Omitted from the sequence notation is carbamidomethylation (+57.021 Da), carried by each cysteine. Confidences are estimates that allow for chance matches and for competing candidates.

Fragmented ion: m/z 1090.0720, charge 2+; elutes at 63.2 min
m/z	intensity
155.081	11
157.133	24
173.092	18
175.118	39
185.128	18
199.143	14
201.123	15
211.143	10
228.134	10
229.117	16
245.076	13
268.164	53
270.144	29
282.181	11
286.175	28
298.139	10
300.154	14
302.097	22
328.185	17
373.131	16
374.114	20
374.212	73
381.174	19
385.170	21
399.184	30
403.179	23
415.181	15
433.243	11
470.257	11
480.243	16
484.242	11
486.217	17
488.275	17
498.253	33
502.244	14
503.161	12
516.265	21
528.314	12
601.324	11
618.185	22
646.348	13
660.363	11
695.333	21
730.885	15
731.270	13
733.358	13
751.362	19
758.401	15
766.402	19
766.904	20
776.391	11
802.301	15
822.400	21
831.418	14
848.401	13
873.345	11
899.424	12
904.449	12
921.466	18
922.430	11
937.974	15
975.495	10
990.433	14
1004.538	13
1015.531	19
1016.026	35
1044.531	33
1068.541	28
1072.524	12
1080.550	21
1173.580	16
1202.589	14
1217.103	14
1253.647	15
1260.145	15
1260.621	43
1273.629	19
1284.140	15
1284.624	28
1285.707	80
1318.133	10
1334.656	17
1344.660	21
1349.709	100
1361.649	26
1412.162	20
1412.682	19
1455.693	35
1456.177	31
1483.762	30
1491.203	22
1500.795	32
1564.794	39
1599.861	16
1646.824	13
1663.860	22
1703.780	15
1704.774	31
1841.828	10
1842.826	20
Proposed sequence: LDSTVVSQPAIFVASM[+15.9949]AAVEK
How sure: 0.90
Monoisotopic mass: 2178.1242 Da | Matched intensity: 34% | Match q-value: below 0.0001 | Order not fixed by the main ion series: L1-D2, S3-V5, S7-Q8, P9-I11, S15-K21
Assignments: {"y7": 751.362, "y8 +A": 822.400, "y9 +V": 921.466, "y10 +F": 1068.541, "y13 +PAI": 1349.709, "y15 +SQ": 1564.794, "y16 +V": 1663.860, "b2 +LD": 229.117, "b5 +STV": 516.265, "y7-H2O": 733.358, "y8-CH4SO": 758.401, "y9-NH3": 904.449, "y10-CH4SO": 1004.538, "y13-CH4SO": 1285.707, "y15-CH4SO": 1500.795, "y16-CH4SO": 1599.861, "y16-NH3": 1646.824, "b3-H2O": 298.139, "b4-H2O": 399.184, "b5-H2O": 498.253, "a2": 201.123, "VVS-H2O internal": 268.164, "PAI internal": 282.181, "VVS internal": 286.175, "AVE internal": 300.154, "DSTV internal": 403.179, "PAIFV internal": 528.314}

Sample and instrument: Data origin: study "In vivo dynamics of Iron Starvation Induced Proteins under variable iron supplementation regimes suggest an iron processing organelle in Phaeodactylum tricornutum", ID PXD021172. The sample under study is from Phaeodactylum tricornutum. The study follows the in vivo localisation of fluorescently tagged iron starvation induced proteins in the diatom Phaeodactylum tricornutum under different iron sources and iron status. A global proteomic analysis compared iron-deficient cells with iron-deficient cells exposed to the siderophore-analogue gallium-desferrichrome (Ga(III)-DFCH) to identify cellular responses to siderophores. Sample conditions: material: cells. Proteins were proteolysed with trypsin. These spectra were measured on Q Exactive Plus.